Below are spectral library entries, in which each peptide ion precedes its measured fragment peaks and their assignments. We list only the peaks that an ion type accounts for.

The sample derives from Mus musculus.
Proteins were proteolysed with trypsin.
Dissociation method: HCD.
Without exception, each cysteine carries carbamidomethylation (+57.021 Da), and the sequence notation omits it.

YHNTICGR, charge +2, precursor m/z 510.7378
74.06,4 [T immonium]
86.10,19 [L/I immonium]
110.07,52 [H immonium]
112.09,6 [R-NH3 immonium]
129.11,4 [R immonium]
136.08,20 [Y immonium]
175.12,16 [y1]
216.10,5 [internal NT]
232.14,6 [y2]
252.11,9 [internal HN]
273.13,32 [a2]
301.13,100 [b2]
375.15,9 [y3-NH3]
392.17,8 [y3]
415.17,9 [b3]
420.20,8 [y7-H2O++]
420.69,12 [y7-NH3++]
429.21,63 [y7++]
502.23,15 [p-NH3++]
505.25,11 [y4]
606.30,27 [y5]
702.34,4 [y6-H2O]
703.32,9 [y6-NH3]
720.34,74 [y6]
Assignment confidence: near certain, 99%

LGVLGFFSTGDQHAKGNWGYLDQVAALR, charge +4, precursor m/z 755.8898
213.16,12 [internal VL]
228.13,10 [internal QV]
270.18,95 [b3]
288.20,11 [y2]
318.18,12 [internal LGF]
327.20,13 [internal GVLG]
352.16,10 [internal GFF]
355.27,15 [a4]
359.24,19 [y3]
383.26,9 [b4]
430.28,76 [y4]
529.35,44 [y5]
640.38,20 [y6-NH3]
657.40,54 [y6]
772.43,100 [y7]
812.06,11 [y22+++]
831.44,15 [y15++]
880.10,18 [y24+++]
880.43,37 [y24+++ isotope]
885.52,69 [y8]
899.96,12 [y16++]
917.80,16 [y25+++]
955.49,17 [y17-NH3++]
1048.59,29 [y9]
1050.02,23 [y19++]
1100.55,30 [y20++]
1105.60,47 [y10]
1135.54,12 [y21-NH3++]
1144.07,48 [y21++]
1217.59,24 [y22++]
1291.67,15 [y11]
1462.74,17 [y13]
Assignment confidence: near certain, 99%

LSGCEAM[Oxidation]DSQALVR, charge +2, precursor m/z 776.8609
133.04,26 [C(cam) immonium]
173.13,23 [a2]
175.12,79 [y1]
190.06,11 [internal GC-CO]
201.12,23 [b2]
218.06,30 [internal GC]
240.13,19 [b3-H2O]
258.15,10 [b3]
274.19,53 [y2]
290.08,20 [internal CE]
305.09,22 [internal SGC]
347.10,15 [internal GCE]
361.12,14 [internal CEA]
387.27,41 [y3]
434.14,17 [internal SGCE]
458.31,39 [y4]
547.22,9 [b5]
586.37,28 [y5]
648.29,13 [y11++]
673.40,60 [y6]
676.80,10 [y12++]
771.40,11 [y7-NH3]
788.43,92 [y7]
871.46,49 [y8-CH4SO]
935.46,74 [y8]
942.50,57 [y9-CH4SO]
1006.50,100 [y9]
1071.54,36 [y10-CH4SO]
1135.54,54 [y10]
1288.59,12 [y12-CH4SO]
1295.56,9 [y11]
1352.60,19 [y12]
Assignment confidence: near certain, 99%

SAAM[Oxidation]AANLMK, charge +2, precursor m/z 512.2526
84.08,58 [K-NH3 immonium]
86.10,81 [L/I immonium]
87.06,11 [N immonium]
101.11,7 [K immonium]
104.05,10 [M immonium]
129.10,100 [y1-H2O]
130.09,41 [y1-NH3]
131.08,63 [a2]
147.11,92 [y1]
159.08,64 [b2]
230.11,27 [b3]
278.15,15 [y2]
365.70,7 [y7-CH4SO++]
397.70,10 [y7++]
480.25,8 [p-CH4SO++]
488.26,8 [y4-NH3]
505.28,8 [y4]
576.32,13 [y5]
647.36,34 [y6]
794.38,9 [y7]
865.43,9 [y8]
Assignment confidence: near certain, 99%